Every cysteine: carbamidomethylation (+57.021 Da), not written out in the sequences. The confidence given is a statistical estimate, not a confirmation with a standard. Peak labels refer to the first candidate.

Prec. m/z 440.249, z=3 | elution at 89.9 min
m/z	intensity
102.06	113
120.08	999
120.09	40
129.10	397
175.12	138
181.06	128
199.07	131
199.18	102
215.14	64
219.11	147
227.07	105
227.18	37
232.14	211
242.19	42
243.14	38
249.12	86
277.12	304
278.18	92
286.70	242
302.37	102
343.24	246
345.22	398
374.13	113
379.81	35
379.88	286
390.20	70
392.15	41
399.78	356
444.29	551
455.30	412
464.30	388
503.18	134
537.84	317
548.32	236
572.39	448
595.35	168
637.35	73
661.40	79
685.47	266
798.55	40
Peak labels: 175.12 (y1) | 232.14 (y2) | 345.22 (y3) | 444.29 (y4) | 572.39 (y5) | 286.70 (y5++) | 685.47 (y6) | 343.24 (y6++) | 798.55 (y7) | 399.78 (y7++) | 464.30 (y8++) | 537.84 (y9++) | 595.35 (y10++) | 392.15 (b3) | 278.18 (y5-NH3++) | 455.30 (y8-H2O++) | 227.07 (b2-H2O) | 374.13 (b3-H2O) | 503.18 (b4-H2O) | 102.06 (a1) | 199.18 (int(II-CO)) | 215.14 (int(EI-CO)) | 227.18 (int(II)) | 242.19 (int(IK)) | 243.14 (int(EI)) | 249.12 (int(FE-CO)) | 277.12 (int(FE)) | 390.20 (int(FEI)) | 120.08 (Imm-F)
Plausible peptides:
#1 EDFEIIKVIGR 50%
#2 EDFEILKVIGR 50%
The sequence fits with Ile and with Leu.
Measured neutral mass: 1317.725 Da

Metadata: The sample derives from Homo sapiens. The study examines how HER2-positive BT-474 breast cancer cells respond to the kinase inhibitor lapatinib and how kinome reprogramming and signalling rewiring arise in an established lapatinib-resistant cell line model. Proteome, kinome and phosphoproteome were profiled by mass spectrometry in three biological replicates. The sample: material: cultured breast cancer cells. Proteolytic enzyme: trypsin. Precursors were fragmented using HCD.